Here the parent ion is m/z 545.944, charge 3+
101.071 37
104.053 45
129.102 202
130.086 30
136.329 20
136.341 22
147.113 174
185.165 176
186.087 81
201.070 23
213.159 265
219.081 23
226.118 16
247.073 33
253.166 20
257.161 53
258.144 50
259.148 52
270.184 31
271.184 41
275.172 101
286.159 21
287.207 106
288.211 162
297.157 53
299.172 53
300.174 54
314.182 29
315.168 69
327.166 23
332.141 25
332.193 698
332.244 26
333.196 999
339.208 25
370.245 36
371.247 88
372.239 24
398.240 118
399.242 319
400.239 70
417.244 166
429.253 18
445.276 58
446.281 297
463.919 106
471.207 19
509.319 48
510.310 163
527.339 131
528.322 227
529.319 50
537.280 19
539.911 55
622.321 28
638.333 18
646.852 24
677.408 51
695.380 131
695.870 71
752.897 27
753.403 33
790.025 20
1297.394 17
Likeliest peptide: MDPQTEKEPAPHKK, probable
Mods: none
Chemical formula: C70H114N20O23S
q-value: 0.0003
Protein match: Lipoprotein signal peptidase (lspA, B2UM85)
Location: 1-14
Taxon: Akkermansia muciniphila
Measured neutral mass: 1634.810 Da
Peak assignments: imm Q (101.071), imm M (104.053), y1-H2O (129.102), y1-NH3 (130.086), y1 (147.113), a2 (219.081), b2 (247.073), y6²⁺ (339.208), y12³⁺ (463.919), b8-H2O²⁺ (471.207), y4 (509.319), y11-NH3²⁺ (638.333), y11²⁺ (646.852), y6 (677.408), y12²⁺ (695.380), y13²⁺ (752.897), y13²⁺ M+1 (753.403)

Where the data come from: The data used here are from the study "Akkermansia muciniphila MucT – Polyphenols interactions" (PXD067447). The sample comes from Akkermansia muciniphila ATCC BAA-835. Conditions of this sample: strain: MucT (ATCC BAA-835); material: cells; medium: basal medium; treatment: vehicle control; time: 21 h. Proteins were digested with trypsin. How were the spectra acquired? On Orbitrap Exploris 480, using HCD.